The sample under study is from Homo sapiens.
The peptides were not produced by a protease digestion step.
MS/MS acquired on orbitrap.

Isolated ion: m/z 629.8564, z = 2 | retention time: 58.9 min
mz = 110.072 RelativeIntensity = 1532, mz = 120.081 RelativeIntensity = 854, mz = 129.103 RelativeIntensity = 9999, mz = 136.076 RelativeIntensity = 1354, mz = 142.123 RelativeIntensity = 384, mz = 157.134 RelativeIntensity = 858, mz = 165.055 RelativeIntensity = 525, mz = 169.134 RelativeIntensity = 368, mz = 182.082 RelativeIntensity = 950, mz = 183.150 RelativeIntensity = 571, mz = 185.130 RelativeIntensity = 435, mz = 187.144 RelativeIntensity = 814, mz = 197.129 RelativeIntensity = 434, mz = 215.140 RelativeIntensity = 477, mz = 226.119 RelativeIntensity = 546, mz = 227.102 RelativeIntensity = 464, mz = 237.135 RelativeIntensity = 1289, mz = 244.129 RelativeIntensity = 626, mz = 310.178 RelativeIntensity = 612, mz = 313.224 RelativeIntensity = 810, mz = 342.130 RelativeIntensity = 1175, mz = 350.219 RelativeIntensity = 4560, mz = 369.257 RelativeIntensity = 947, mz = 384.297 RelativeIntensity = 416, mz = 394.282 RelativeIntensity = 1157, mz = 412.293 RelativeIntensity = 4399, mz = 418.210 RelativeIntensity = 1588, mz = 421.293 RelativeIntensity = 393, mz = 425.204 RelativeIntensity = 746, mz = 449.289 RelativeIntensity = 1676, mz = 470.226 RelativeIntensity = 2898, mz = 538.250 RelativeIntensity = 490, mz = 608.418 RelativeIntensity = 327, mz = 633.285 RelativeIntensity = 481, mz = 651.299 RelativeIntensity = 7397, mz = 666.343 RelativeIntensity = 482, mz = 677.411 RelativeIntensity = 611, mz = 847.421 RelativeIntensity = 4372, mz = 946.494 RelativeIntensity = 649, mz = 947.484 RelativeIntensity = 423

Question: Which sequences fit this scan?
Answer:
  ALKVPVPEDKY	secure

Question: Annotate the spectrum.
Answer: 182.082 -> y1, 310.178 -> y2, 425.204 -> y3, 651.299 -> y5, 847.421 -> y7, 946.494 -> y8, 185.130 -> b2, 313.224 -> b3, 412.293 -> b4, 608.418 -> b6, 633.285 -> y5-H2O, 394.282 -> b4-H2O, 157.134 -> a2, 384.297 -> a4, 169.134 -> int VP-CO, 197.129 -> int VP, 227.102 -> int PE, 244.129 -> int DK, 342.130 -> int PED, 470.226 -> int PEDK, 538.250 -> int PVPED, 666.343 -> int PVPEDK, 136.076 -> imm(Y)

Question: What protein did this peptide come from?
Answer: ATP synthase peripheral stalk subunit d, mitochondrial (ATP5PD, O75947), residues 76 to 86.